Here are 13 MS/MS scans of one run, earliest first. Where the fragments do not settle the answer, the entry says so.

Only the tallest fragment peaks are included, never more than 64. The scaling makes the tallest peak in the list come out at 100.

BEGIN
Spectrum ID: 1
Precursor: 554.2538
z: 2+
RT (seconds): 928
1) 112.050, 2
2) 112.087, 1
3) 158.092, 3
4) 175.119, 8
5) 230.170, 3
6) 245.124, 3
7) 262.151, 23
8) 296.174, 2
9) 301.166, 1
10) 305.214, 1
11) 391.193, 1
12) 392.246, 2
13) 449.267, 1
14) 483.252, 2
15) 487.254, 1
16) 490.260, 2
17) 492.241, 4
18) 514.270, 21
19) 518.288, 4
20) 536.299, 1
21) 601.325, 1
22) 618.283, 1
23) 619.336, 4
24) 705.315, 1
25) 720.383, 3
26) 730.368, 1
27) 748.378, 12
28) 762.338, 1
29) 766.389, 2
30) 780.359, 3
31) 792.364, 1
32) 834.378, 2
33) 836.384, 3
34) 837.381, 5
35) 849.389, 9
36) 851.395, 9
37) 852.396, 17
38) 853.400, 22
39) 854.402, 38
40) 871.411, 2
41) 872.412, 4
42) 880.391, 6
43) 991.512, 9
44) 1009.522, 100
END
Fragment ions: {"Imm-R-NH3": 112.087, "y1-NH3": 158.092, "y1": 175.119, "y2-NH3": 245.124, "y2": 262.151, "intact tag": 305.214, "y3": 391.193, "b1": 392.246, "b2": 449.267, "y4": 492.241, "b3-H3PO4": 518.288, "y6-H3PO4": 618.283, "b4-H3PO4": 619.336, "b5-H3PO4": 748.378}
Top candidate: [+304.2071]-SGS[+79.9663]TESR, 85%; [+304.2071]-SGST[+79.9663]ESR, 15%

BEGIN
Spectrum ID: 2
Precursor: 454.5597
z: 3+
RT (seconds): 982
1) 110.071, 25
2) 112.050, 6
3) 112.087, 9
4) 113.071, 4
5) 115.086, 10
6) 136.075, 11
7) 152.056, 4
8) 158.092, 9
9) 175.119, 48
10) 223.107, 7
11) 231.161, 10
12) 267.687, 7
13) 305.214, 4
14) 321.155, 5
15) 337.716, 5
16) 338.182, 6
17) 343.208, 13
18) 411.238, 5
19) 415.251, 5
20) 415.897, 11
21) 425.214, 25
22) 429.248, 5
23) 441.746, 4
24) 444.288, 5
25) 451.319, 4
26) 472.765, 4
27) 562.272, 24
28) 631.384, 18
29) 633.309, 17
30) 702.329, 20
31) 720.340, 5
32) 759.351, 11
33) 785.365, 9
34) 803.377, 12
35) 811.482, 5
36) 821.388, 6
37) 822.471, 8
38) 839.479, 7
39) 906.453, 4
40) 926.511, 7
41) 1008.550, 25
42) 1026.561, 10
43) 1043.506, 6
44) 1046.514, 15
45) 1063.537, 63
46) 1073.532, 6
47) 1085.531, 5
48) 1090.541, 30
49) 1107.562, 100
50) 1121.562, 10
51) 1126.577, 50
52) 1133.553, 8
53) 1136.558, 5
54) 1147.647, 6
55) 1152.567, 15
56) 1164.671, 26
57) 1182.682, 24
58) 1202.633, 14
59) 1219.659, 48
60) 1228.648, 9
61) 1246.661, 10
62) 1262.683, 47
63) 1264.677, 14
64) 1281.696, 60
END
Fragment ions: {"Imm-H": 110.071, "Imm-R-NH3": 112.087, "Imm-Y": 136.075, "y1-NH3": 158.092, "y1": 175.119, "b1^2": 231.161, "intact tag": 305.214, "y2-NH3": 321.155, "y2": 338.182, "y3": 425.214, "y4": 562.272, "b3-H3PO4": 631.384, "y5": 633.309, "y6-H3PO4": 702.329, "y7-H3PO4": 803.377, "b5-H3PO4": 839.479, "b6-H3PO4": 926.511}
Top candidate: [+304.2071]-RTS[+79.9663]AHSYR, 60%; [+304.2071]-RT[+79.9663]SAHSYR, 35%

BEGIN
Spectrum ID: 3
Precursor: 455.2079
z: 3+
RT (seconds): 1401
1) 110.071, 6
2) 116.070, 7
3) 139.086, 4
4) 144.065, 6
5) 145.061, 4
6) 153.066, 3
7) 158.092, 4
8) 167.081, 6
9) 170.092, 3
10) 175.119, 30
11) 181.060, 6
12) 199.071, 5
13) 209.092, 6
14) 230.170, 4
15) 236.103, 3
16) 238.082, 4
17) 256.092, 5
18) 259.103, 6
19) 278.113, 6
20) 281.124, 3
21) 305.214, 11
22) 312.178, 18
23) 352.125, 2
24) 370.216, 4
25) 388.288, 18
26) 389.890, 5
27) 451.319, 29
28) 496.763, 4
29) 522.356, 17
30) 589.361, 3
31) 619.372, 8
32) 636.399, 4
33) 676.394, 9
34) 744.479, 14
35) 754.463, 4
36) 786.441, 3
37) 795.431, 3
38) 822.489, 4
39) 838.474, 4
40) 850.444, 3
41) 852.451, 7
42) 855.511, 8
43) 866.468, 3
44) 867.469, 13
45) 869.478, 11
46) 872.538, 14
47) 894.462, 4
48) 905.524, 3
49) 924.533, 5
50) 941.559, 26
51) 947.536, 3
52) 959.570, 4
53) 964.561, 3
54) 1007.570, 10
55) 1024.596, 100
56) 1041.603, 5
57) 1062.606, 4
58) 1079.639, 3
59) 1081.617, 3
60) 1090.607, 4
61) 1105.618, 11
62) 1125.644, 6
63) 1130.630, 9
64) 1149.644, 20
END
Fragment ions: {"Imm-H": 110.071, "a1": 116.070, "b1": 144.065, "y1-NH3": 158.092, "y1": 175.119, "intact tag": 305.214, "y2": 312.178, "y3": 744.479, "y4-NH3": 855.511, "y4": 872.538, "y5-H3PO4": 941.559}
Top candidate: [+42.0106]-TT[+79.9663]S[+79.9663]QK[+304.2071]HR, 65%; [+42.0106]-T[+79.9663]T[+79.9663]SQK[+304.2071]HR, 20%; [+42.0106]-T[+79.9663]TS[+79.9663]QK[+304.2071]HR, 15%

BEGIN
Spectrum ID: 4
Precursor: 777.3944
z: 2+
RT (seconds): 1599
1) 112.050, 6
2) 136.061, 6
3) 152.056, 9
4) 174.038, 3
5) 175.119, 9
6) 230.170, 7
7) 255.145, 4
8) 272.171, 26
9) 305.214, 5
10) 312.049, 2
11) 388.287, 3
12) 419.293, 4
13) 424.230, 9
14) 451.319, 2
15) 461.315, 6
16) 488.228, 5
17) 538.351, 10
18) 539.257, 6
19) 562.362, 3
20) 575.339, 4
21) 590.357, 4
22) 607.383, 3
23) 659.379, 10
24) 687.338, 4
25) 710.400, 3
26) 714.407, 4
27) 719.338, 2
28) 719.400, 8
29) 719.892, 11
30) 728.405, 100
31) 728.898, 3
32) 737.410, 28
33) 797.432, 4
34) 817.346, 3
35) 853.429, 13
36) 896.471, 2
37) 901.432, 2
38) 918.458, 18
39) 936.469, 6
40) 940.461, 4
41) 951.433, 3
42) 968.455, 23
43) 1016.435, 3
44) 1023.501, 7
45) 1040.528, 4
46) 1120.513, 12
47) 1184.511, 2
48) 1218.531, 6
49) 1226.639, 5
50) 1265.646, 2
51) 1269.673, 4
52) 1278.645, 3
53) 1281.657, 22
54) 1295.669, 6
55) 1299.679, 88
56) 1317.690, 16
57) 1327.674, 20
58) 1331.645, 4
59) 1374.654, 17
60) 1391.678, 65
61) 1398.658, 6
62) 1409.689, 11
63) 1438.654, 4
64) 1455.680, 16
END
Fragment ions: {"intact tag": 305.214, "y1": 451.319, "b1": 461.315, "y2": 538.351, "a2": 562.362, "b2": 590.357, "b3-H3PO4": 659.379, "y4": 710.400, "precursor-H3PO4^2": 728.405, "y5": 797.432, "b6-H3PO4": 918.458, "b6": 1016.435}
Top candidate: [+304.2071]-RES[+79.9663]SGDSK[+304.2071], 98%

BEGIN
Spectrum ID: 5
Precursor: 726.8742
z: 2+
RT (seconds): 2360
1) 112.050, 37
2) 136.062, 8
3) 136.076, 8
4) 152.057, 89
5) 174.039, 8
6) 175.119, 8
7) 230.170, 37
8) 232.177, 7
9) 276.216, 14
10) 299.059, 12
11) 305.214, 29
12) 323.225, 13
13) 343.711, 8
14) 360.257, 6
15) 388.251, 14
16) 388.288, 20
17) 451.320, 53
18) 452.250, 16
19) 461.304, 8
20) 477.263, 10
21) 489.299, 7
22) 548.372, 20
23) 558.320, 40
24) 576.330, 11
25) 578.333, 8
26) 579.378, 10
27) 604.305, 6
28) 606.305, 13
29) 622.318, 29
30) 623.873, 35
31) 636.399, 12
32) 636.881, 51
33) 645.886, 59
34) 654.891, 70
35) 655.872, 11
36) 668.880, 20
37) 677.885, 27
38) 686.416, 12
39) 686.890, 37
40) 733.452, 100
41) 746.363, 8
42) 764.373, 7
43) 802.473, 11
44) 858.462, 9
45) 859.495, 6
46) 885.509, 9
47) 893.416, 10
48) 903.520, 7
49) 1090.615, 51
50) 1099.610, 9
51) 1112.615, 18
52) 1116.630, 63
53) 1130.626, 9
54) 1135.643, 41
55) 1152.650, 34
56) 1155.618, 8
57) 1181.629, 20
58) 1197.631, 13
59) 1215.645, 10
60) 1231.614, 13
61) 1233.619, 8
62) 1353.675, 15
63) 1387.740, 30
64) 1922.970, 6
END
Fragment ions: {"intact tag": 305.214, "y1": 451.320, "b1": 452.250, "b2-CH4SO": 489.299, "y2": 579.378, "b3-H3PO4": 622.318, "y3": 636.399, "precursor-H3PO4^2": 677.885, "y4": 733.452, "y5-H3PO4": 802.473, "y6-H3PO4": 903.520}
Top candidate: [+304.2071]-M[+15.9949]TS[+79.9663]PGQK[+304.2071], 95%

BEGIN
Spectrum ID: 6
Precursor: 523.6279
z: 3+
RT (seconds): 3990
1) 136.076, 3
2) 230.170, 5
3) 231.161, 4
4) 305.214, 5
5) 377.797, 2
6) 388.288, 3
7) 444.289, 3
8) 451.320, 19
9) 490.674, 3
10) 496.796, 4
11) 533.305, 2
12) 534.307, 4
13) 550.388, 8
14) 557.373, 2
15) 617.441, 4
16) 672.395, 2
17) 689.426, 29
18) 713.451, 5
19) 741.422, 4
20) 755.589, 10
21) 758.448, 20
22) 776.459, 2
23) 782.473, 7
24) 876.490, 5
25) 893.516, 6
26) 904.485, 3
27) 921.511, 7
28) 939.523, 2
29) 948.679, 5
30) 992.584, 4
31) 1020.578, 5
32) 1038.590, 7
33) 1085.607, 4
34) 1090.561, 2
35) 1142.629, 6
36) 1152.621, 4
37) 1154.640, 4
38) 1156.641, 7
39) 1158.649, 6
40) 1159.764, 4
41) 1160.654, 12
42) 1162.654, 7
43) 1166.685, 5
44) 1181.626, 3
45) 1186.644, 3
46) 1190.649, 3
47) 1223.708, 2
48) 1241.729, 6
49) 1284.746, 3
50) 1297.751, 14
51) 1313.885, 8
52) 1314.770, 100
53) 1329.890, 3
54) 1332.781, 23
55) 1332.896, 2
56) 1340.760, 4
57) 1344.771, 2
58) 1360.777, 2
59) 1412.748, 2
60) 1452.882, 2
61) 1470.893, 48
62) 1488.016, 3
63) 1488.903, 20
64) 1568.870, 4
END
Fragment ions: {"Imm-Y": 136.076, "b1^2": 231.161, "intact tag": 305.214, "y1": 451.320, "y2": 550.388, "b2-NH3": 557.373, "b3-NH3": 672.395, "b3": 689.426, "y3": 713.451, "b4-H3PO4": 758.448, "y4-H3PO4": 782.473, "b5-H3PO4": 921.511, "b6-H3PO4": 1020.578, "precursor": 1568.870}
Top candidate: [+304.2071]-RIDS[+79.9663]YVK[+304.2071], 99%

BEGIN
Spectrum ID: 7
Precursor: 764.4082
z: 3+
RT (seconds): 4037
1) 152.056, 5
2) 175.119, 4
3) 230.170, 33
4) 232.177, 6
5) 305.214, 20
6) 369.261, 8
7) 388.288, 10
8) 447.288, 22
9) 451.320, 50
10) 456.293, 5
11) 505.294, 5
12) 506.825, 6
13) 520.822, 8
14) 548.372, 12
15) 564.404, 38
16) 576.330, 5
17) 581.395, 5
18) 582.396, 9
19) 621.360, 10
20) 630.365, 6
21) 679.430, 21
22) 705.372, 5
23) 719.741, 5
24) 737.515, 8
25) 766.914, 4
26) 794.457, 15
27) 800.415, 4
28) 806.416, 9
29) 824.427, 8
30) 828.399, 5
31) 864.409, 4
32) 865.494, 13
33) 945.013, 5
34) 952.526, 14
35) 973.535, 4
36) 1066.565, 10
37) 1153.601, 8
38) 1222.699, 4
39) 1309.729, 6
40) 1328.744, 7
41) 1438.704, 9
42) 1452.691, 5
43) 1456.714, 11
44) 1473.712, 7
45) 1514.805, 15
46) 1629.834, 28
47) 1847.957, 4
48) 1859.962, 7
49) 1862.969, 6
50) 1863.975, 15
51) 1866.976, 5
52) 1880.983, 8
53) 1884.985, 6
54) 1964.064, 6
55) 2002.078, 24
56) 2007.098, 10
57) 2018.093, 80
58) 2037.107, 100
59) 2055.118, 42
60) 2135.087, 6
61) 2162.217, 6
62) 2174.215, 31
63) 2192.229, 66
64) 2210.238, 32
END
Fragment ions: {"intact tag": 305.214, "b1^2": 369.261, "b3-H3PO4^2": 447.288, "y1": 451.320, "b4-H3PO4^2": 520.822, "y2": 564.404, "b6-H3PO4^2": 621.360, "y3": 679.430, "b1": 737.515, "y4": 794.457, "b10^2": 864.409, "y5": 865.494, "y6": 952.526, "b3-H2O": 973.535, "y7": 1066.565, "y8": 1153.601, "b7-H3PO4": 1328.744, "y11-H3PO4": 1456.714, "b9-H3PO4": 1514.805, "b10-H3PO4": 1629.834}
Top candidate: [+304.2071]-K[+304.2071]SS[+79.9663]FSNSADDIK[+304.2071], 75%; [+304.2071]-K[+304.2071]S[+79.9663]SFSNSADDIK[+304.2071], 25%

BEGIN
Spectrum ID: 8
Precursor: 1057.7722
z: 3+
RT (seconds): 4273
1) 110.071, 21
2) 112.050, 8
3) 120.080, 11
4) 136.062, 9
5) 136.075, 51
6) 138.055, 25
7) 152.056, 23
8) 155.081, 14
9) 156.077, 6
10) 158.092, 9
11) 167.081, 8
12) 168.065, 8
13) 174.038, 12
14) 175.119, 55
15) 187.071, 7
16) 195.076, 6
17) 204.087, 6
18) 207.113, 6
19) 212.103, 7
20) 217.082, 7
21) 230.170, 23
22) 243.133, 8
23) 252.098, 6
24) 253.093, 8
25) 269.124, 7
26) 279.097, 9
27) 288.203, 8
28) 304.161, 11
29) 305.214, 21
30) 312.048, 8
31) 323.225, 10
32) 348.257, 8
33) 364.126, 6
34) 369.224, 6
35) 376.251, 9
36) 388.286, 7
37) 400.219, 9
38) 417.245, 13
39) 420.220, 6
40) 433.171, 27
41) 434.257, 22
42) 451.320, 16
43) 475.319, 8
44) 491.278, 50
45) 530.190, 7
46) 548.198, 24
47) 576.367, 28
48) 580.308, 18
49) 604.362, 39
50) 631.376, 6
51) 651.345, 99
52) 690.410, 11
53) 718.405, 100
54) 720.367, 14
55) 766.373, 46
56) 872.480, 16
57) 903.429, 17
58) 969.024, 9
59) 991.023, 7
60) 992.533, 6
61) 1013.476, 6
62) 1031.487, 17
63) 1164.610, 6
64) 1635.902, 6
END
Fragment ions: {"Imm-H": 110.071, "Imm-Y": 136.075, "internal-PG": 155.081, "y1-NH3": 158.092, "y1": 175.119, "internal-AD": 187.071, "internal-NP": 212.103, "internal-LE": 243.133, "internal-HD": 253.093, "internal-NPG": 269.124, "internal-YD": 279.097, "y2": 304.161, "intact tag": 305.214, "y3-NH3": 400.219, "y3": 417.245, "internal-PGYD": 433.171, "b1": 434.257, "b2": 491.278, "internal-PGYDD": 548.198, "a3": 576.367, "y4": 580.308, "b3": 604.362, "y5": 651.345, "a4": 690.410, "b4": 718.405, "y6": 766.373, "b6": 872.480, "y7": 903.429, "y8-H2O": 1013.476, "y8": 1031.487}
Top candidate: [+304.2071]-EGINPGYDDYADS[+79.9663]DEDQHDAYLER, 45%; [+304.2071]-EGINPGYDDY[+79.9663]ADSDEDQHDAYLER, 25%; [+304.2071]-EGINPGY[+79.9663]DDYADSDEDQHDAYLER, 25%

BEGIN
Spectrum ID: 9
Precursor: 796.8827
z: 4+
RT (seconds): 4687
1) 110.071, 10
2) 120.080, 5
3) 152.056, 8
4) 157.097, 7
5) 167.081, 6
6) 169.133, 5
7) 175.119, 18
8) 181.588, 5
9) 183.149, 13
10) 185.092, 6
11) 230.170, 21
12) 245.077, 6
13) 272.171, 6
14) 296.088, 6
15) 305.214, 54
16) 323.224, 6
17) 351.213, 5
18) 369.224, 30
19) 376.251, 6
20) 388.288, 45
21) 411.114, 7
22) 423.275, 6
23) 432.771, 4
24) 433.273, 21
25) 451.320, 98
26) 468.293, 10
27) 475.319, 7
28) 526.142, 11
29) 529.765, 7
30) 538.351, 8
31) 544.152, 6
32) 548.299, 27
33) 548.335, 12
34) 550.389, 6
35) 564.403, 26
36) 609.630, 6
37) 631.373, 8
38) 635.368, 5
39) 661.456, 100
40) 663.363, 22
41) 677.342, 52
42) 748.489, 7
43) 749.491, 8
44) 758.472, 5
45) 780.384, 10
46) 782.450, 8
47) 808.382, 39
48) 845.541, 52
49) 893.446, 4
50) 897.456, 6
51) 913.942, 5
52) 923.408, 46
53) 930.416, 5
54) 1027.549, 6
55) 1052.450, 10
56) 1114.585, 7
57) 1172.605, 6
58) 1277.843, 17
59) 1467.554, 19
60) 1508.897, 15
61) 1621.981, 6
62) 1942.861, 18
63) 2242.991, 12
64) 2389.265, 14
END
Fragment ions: {"internal-PS-CO": 157.097, "internal-PS-H2O": 167.081, "internal-PS": 185.092, "internal-DE": 245.077, "intact tag": 305.214, "y5^2": 423.275, "b1": 433.273, "y1": 451.320, "b2": 548.299, "internal-DK[+304.2071]": 548.335, "y2": 564.403, "y3": 661.456, "internal-DDK[+304.2071]": 663.363, "b3": 677.342, "y4": 748.489, "a4": 780.384, "b4": 808.382, "y5": 845.541, "b5": 923.408, "b6": 1052.450, "y6": 1277.843}
Top candidate: [+304.2071]-QDEMDES[+79.9663]DDDLDDK[+304.2071]PSPIK[+304.2071], 99%

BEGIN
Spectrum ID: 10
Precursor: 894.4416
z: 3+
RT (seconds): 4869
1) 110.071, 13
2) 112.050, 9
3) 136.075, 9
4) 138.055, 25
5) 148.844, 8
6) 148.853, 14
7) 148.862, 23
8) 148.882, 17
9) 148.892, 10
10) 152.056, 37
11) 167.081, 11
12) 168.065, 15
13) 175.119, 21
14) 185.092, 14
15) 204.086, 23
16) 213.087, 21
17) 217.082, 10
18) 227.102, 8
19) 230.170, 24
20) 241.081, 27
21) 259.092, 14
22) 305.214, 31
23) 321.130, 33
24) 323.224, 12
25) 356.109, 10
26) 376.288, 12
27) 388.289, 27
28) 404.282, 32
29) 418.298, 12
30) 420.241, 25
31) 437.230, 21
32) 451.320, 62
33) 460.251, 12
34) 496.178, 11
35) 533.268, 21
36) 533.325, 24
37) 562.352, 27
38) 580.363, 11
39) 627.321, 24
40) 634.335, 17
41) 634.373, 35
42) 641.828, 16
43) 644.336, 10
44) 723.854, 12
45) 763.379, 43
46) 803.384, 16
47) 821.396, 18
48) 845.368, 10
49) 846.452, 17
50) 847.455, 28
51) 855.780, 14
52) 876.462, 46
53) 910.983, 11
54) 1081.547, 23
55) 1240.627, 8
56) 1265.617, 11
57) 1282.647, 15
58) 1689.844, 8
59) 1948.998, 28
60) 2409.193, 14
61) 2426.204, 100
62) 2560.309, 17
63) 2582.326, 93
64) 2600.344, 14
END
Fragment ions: {"y1": 175.119, "intact tag": 305.214, "b1": 420.241, "y8^2": 437.230, "y5": 533.268, "b3": 634.335, "y13-H3PO4^2": 641.828, "b4": 763.379, "b5": 876.462, "y18-H3PO4^2": 910.983, "y13-H3PO4": 1282.647}
Top candidate: [+304.2071]-DVDELPSLQPSVGS[+79.9663]PSRPSSSR, 70%; [+304.2071]-DVDELPSLQPS[+79.9663]VGSPSRPSSSR, 15%

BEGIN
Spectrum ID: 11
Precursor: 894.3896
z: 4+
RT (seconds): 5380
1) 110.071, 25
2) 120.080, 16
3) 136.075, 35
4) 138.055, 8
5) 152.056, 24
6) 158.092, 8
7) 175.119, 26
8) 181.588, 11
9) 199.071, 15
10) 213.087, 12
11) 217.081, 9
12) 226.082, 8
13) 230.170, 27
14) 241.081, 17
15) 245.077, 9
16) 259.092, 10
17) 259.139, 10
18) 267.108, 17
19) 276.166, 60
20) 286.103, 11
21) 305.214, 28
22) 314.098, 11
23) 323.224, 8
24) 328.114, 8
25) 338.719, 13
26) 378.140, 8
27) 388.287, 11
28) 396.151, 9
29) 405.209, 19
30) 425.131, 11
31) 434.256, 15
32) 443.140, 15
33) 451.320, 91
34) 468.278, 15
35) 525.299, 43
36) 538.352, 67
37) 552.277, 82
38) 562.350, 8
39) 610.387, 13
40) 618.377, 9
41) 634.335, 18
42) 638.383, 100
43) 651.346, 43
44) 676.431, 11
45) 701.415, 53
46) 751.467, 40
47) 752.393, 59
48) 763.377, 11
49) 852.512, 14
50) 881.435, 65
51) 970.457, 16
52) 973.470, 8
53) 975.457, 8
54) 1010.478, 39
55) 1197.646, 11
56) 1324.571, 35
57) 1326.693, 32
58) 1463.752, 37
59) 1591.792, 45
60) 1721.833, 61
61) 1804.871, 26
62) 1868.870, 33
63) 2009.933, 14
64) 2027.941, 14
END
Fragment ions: {"Imm-H": 110.071, "Imm-F": 120.080, "Imm-Y": 136.075, "y1-NH3": 158.092, "y1": 175.119, "internal-EE-H2O": 241.081, "internal-EE": 259.092, "y2-NH3": 259.139, "internal-EH": 267.108, "y2": 276.166, "intact tag": 305.214, "internal-EEH-H2O": 378.140, "internal-EEH": 396.151, "y3": 405.209, "b1": 468.278, "b2": 525.299, "y4": 552.277, "a3": 610.387, "b3": 638.383, "y5": 651.346, "b4": 751.467, "y6": 752.393, "b5": 852.512, "y7": 881.435, "y8": 1010.478, "b11": 1591.792}
Top candidate: [+304.2071]-YGLLTNTEEHEEM[+15.9949]ASQDS[+79.9663]EEETVFETR, 55%; [+304.2071]-YGLLTNTEEHEEM[+15.9949]AS[+79.9663]QDSEEETVFETR, 30%; [+304.2071]-YGLLTNT[+79.9663]EEHEEM[+15.9949]ASQDSEEETVFETR, 15%

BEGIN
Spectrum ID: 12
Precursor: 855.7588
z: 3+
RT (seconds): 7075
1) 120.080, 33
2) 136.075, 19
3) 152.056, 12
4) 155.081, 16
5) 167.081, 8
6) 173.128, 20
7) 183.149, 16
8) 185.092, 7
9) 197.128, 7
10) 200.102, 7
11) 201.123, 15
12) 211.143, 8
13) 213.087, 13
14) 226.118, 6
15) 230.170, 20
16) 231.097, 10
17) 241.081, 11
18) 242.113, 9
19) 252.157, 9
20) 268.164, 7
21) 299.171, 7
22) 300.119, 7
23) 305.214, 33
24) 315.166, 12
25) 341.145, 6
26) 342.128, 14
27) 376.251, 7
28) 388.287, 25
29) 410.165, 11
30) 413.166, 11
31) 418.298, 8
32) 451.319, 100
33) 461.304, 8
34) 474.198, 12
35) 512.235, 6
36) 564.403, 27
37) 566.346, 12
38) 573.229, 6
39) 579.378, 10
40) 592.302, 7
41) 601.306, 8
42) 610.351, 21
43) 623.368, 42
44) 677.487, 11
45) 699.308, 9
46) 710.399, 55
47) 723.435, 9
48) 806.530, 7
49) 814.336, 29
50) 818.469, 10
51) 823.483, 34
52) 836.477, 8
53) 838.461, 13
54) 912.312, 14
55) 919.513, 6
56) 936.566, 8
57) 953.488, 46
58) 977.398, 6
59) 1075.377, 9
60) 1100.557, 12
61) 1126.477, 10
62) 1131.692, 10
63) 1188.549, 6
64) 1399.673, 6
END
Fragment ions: {"Imm-F": 120.080, "intact tag": 305.214, "b1": 376.251, "y1": 451.319, "y2": 579.378, "b3": 610.351, "b4": 723.435, "y5-H3PO4": 836.477, "b5": 838.461, "b6": 953.488, "b7": 1100.557, "b10-H2O": 1399.673}
Top candidate: [+304.2071]-ASFLDDFTESLTS[+79.9663]STQK[+304.2071], 35%; [+304.2071]-ASFLDDFTESLTSS[+79.9663]TQK[+304.2071], 30%; [+304.2071]-ASFLDDFTESLTSST[+79.9663]QK[+304.2071], 10%; [+304.2071]-ASFLDDFTES[+79.9663]LTSSTQK[+304.2071], 10%

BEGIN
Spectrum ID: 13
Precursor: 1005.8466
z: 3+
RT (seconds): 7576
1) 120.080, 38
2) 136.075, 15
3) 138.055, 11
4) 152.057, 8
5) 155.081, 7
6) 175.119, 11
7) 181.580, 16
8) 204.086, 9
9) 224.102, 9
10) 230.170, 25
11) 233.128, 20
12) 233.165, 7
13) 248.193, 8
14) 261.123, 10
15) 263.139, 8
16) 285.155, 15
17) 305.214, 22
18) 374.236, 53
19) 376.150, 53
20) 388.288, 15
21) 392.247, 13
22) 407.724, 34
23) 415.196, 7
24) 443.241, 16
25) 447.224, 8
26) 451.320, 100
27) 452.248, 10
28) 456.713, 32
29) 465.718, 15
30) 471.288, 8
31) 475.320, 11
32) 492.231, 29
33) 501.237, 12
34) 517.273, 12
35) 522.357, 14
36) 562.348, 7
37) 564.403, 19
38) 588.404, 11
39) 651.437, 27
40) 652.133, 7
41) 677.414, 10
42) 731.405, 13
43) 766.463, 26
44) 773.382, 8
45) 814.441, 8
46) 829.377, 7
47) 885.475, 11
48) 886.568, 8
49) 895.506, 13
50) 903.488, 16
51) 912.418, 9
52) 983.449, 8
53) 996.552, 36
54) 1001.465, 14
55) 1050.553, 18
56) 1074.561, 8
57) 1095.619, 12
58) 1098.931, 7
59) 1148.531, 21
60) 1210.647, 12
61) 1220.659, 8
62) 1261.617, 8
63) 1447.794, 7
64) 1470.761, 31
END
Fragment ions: {"Imm-F": 120.080, "Imm-Y": 136.075, "internal-PY-CO": 233.128, "internal-PY": 261.123, "internal-LGN": 285.155, "intact tag": 305.214, "internal-PYD": 376.150, "y1": 451.320, "b2-H3PO4": 471.288, "y2": 564.403, "y3": 651.437, "b4-H3PO4": 731.405, "y4": 766.463, "b4": 829.377, "y5": 895.506, "b6-H3PO4": 903.488, "b5-H2O": 912.418, "b6-H2O": 983.449, "y6": 996.552, "b6": 1001.465, "b7-H3PO4": 1050.553, "y7": 1095.619, "b7": 1148.531, "y8": 1210.647, "b9-H3PO4": 1220.659, "b8": 1261.617, "b11-H3PO4": 1447.794, "y10": 1470.761}
Top candidate: [+304.2071]-S[+79.9663]PPYTAFLGNLPYDVTEDSIK[+304.2071], 99%

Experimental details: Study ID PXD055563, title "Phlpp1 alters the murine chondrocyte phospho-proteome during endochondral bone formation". The sample material stems from Mus musculus. Sample conditions: material: chondrocytes; extract: phosphopeptide enriched (Fe-NTA); fraction: 02. Proteolytic enzyme: trypsin. Instrument: Orbitrap Fusion Lumos.